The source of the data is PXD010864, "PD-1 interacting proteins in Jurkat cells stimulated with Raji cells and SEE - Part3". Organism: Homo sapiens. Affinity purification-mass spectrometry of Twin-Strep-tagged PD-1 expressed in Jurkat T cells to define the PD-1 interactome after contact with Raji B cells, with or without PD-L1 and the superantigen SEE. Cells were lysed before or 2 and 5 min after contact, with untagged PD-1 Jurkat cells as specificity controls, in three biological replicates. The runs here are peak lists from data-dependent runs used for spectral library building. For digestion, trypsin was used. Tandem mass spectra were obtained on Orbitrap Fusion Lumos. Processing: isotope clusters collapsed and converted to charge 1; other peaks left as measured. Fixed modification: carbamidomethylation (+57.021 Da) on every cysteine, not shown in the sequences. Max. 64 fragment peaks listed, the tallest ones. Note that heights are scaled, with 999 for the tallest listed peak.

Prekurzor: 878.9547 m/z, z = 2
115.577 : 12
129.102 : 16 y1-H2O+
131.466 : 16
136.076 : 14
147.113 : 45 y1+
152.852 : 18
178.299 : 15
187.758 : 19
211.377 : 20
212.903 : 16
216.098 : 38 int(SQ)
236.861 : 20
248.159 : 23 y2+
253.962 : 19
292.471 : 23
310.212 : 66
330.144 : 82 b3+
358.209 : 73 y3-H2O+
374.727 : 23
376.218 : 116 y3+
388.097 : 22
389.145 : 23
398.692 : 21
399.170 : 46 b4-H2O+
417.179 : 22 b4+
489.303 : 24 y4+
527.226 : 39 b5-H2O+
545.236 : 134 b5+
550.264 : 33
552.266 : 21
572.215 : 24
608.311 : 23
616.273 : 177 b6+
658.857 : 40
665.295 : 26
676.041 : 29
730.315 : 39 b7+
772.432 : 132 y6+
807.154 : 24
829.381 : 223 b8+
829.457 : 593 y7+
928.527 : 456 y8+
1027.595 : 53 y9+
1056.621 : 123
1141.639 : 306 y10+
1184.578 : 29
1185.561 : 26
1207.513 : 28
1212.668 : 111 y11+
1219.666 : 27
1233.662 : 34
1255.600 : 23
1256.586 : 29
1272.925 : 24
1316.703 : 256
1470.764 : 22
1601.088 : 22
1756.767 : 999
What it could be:
#1 (pyro)-QFASQANVVGPWIQTK 99%
Modified residues: cyclisation to pyroglutamate on the N-terminus | Formula: C81H121N21O23 | Calculated monoisotopic mass: 1755.8944 Da | Share of listed intensity explained: 55% | Bond coverage: 12 of 15 | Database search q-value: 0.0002 | Protein's organism: Homo sapiens | Neutral mass: 1755.895 Da | Order taken from the database: Q1-A3, P11-W12